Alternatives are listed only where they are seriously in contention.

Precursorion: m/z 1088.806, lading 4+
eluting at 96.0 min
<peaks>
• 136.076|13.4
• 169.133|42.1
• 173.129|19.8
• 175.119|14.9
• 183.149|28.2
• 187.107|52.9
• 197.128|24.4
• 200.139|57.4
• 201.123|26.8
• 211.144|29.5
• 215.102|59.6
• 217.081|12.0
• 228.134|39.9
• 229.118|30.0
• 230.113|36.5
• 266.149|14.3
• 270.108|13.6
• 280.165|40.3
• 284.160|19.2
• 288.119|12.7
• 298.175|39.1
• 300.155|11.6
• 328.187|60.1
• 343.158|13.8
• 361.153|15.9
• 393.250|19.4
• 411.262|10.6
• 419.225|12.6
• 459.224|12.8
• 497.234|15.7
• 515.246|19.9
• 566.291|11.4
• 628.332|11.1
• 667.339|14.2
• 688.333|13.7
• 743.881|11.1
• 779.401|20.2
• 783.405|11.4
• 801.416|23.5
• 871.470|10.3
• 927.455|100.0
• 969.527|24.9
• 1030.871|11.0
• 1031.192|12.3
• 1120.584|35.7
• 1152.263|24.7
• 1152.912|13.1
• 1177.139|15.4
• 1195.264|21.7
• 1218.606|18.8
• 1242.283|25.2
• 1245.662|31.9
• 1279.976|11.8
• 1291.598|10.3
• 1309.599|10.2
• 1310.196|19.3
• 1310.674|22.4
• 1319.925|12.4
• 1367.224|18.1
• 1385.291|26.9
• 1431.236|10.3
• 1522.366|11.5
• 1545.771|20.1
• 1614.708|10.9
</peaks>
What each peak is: 136.076 Y immonium | 175.119 y1 | 200.139 a2 | 228.134 b2 | 270.108 int(DTA-H2O) | 288.119 int(DTA) | 343.158 b3 | 497.234 b5-H2O | 515.246 b5 | 628.332 b6 | 743.881 y13^2 | 779.401 y14^2 | 871.470 y16^2 | 969.527 y18^2 | 1030.871 y28^3 | 1120.584 y21^2 | 1177.139 y22^2 | 1218.606 y33^3 | 1242.283 y34^3 | 1245.662 y23^2 | 1279.976 y35^3 | 1310.196 y24^2 | 1431.236 y26^2 | 1545.771 y28^2
Match: NLDTALAAESYLTQELEHLSSQPVAIASGGNVQELEELRR
How sure: strong, 90%
Alternatives: none close
Mods: none | Formula: C186H303N53O67 | Calculated monoisotopic mass: 4351.1932 Da | Bonds covered: 16 of 39 | Protein match: IP13307p (CG15415, Q4V527) | Taxon: Drosophila melanogaster

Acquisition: The sample under study is from Drosophila melanogaster. The protein sample was treated with trypsin for digestion. Acquisition details: instrument Q Exactive, fragmentation HCD.